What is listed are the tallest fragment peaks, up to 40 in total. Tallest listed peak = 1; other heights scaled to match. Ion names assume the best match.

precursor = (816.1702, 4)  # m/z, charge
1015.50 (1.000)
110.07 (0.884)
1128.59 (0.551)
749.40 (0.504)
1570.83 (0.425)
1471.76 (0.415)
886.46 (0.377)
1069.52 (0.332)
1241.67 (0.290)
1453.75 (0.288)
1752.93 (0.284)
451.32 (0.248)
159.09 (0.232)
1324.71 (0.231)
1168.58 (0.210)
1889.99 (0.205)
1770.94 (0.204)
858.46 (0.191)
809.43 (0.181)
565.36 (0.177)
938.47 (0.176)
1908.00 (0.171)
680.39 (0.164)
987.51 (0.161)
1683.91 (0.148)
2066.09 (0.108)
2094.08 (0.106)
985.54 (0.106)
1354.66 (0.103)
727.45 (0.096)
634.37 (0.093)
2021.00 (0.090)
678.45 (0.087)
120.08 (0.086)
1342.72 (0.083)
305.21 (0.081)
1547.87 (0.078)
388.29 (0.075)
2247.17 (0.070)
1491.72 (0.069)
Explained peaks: y1 +K(tmtpro) at 451.32, y2 +N at 565.36, y3 +D at 680.39, y4 +E at 809.43, y5 +E at 938.47, y6 +M at 1069.52, y7 +V at 1168.58, y8 +W at 1354.66, y9 +H at 1491.72, y14 at 2021.00, y16 +LL at 2247.17, b3 +(tmtpro)-TVE at 634.37, b4 +D at 749.40, b5 +H at 886.46, b6 +E at 1015.50, b7 +L at 1128.59, b8 +L at 1241.67, b9 +T at 1342.72, b10 +E at 1471.76, b11 +V at 1570.83, b12 +L at 1683.91, b13 +S at 1770.94, b14 +H at 1908.00, b15 +W at 2094.08, b9-H2O at 1324.71, b10-H2O at 1453.75, b13-H2O at 1752.93, b14-H2O at 1889.99, a5 at 858.46, a6 at 987.51, a15 at 2066.09, immonium H at 110.07, immonium W at 159.09, intact tag at 305.21
Candidate sequences: {"(tmtpro)-TVEDHELLTEVLSHWVMEEDNK(tmtpro)": "99%"}
PTMs: a TMTpro tag on the N-terminus and a TMTpro tag on K22
Formula: C131[13C]14H227N31[15N]4O47S
Monoisotopic mass: 3260.6520 Da
Backbone bonds with an ion: 19 of 21
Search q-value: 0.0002
From protein: Growth factor receptor-bound protein 14 (Grb14, O88900)
Location: 161-182
Species: Rattus norvegicus
Neutral mass: 3260.652 Da
Residues whose order the peaks leave open: T1-E3

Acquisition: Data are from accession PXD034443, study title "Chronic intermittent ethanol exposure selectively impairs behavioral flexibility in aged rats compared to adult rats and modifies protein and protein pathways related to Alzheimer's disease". Taxon: Rattus norvegicus. Sample conditions: material: hippocampus; time: young adult (8 weeks old at start); tmt mix: ethanol gavage and water gavage rats; fraction: 22. Digest: trypsin. Instrument = Q Exactive HF.